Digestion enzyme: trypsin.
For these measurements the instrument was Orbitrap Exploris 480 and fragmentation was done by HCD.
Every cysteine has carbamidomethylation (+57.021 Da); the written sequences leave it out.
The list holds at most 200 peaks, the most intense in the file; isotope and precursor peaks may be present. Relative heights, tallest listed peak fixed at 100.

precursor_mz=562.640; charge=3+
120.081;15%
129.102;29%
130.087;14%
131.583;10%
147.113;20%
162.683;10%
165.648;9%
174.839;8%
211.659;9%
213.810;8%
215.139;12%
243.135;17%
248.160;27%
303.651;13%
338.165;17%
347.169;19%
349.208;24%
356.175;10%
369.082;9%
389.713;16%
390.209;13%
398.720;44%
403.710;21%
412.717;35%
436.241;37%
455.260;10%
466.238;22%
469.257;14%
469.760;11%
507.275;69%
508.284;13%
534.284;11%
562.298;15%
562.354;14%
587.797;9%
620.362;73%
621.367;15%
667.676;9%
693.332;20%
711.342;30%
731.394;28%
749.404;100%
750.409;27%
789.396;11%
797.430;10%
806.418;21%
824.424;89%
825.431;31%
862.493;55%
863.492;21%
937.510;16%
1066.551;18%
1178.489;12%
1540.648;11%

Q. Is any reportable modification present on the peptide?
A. None to report.

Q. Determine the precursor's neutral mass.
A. The value is 1684.898 Da, the product of (m/z − 1.00728) and 3.

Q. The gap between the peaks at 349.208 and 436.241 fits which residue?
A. The residue mass of serine (S) is 87.032, which matches the gap of 87.033.

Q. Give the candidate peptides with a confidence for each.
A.
- KAEHASSLLELASTTK: confident

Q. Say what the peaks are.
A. 749.404 -> y7, 824.424 -> b8, 620.362 -> y6, 507.275 -> y5, 862.493 -> y8, 436.241 -> y4, 412.717 -> b8^2, 825.431 -> b8 iso1, 711.342 -> b7, 129.102 -> y1-H2O, 731.394 -> y7-H2O, 248.160 -> y2, 750.409 -> y7 iso1, 349.208 -> y3, 466.238 -> b4, 806.418 -> b8-H2O, 403.710 -> b8-H2O^2, 863.492 -> y8 iso1, 147.113 -> y1, 693.332 -> b7-H2O, 347.169 -> b7-H2O^2, 1066.551 -> b10, 243.135 -> LE internal, 937.510 -> b9, 621.367 -> y6 iso1, 469.257 -> b9^2, 130.087 -> y1-NH3, 508.284 -> y5 iso1, 303.651 -> b6-H2O^2, 215.139 -> LE-CO internal, 469.760 -> b9^2 iso1, 356.175 -> b7^2

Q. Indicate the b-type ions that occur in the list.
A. b4, b7, b8, b9 and b10.

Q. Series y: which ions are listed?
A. y1, y2, y3, y4, y5, y6, y7 and y8.

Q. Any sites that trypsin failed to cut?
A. 1 (after K1).